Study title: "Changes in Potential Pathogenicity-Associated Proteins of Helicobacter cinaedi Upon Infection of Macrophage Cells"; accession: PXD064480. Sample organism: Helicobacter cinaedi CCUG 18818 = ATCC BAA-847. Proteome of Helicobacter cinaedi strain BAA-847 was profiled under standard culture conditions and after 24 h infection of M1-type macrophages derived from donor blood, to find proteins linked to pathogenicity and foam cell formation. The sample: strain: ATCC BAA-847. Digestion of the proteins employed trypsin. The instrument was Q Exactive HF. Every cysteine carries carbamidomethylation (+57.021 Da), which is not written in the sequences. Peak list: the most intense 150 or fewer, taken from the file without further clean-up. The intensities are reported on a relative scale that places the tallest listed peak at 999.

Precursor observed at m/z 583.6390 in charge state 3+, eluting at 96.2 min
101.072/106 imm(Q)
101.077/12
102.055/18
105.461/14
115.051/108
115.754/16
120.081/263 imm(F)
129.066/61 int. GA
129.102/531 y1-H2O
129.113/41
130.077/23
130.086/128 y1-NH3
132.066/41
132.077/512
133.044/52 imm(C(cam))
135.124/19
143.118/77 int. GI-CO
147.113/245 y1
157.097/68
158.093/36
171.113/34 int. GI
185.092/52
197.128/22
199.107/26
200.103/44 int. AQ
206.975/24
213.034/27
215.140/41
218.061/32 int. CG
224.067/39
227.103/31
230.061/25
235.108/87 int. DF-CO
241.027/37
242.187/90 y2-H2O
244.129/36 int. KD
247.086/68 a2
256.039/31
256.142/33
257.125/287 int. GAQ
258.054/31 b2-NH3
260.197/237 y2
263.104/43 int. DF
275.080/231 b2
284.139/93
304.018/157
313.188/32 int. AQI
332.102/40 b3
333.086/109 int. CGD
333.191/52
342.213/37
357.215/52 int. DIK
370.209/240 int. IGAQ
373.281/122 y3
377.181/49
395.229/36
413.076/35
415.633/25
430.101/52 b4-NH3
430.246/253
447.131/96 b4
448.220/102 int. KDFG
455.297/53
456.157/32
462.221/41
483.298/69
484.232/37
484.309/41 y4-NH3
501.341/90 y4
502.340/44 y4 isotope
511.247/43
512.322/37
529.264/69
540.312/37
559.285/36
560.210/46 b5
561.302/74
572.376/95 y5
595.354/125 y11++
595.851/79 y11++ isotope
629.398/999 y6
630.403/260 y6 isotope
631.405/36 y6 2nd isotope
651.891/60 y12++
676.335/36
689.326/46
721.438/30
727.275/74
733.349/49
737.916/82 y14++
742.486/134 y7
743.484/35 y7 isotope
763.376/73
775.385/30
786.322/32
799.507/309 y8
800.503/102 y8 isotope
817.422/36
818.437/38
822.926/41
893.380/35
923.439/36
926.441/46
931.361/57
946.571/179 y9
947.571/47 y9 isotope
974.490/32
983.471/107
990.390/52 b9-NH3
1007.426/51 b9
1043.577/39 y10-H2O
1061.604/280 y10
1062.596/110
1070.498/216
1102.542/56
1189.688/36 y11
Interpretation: NCGDIKDFGIGAQILK
Probability: 99%
Also possible: none
PTMs: only the fixed ones
Chemical formula: C76H125N21O24S
Calculated mass: 1747.8927 Da
Backbone bonds with an ion: 14 of 15
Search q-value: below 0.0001
Taxon: Helicobacter cinaedi
Order not shown by the fragments: N1-C2